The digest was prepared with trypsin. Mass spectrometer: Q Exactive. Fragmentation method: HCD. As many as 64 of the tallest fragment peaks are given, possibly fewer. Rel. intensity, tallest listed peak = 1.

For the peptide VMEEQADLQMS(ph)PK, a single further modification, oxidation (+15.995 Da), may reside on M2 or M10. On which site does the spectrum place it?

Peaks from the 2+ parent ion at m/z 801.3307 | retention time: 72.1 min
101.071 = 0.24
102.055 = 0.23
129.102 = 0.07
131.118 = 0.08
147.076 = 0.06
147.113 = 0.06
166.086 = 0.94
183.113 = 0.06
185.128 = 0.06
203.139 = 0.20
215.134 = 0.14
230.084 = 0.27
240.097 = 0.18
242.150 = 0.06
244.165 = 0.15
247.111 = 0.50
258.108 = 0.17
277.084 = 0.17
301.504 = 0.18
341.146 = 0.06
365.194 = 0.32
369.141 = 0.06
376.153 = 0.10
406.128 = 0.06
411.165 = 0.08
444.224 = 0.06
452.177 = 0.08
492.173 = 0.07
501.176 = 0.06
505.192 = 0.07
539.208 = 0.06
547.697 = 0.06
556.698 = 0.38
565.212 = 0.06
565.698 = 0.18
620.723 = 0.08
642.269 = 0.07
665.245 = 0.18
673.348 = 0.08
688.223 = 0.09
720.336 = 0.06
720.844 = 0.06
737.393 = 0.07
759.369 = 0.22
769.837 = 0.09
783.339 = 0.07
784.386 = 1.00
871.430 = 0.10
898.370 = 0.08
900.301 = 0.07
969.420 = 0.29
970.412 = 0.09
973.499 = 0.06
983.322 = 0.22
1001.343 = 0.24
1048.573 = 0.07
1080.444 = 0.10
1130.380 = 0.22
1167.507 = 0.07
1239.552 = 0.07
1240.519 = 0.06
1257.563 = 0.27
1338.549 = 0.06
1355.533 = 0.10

The evidence from b2 at 247.111, y8 at 969.420 and y11 at 1355.533 fits M2 and not M10. The peptide is VM(ox)EEQADLQMS(ph)PK; the site is M2.

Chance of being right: 98%
Labelled peaks:
147.113	y1
244.165	y2
411.165	y3
783.339	y6
898.370	y7
969.420	y8
1355.533	y11
247.111	b2
376.153	b3
505.192	b4
129.102	y1-H2O
444.224	y4-H3PO4
871.430	y8-H3PO4
1080.444	y9-NH3
1257.563	y11-H3PO4
1338.549	y11-NH3
183.113	b2-CH4SO
406.128	internal-M(ox)EE
101.071	imm(Q)
102.055	imm(E)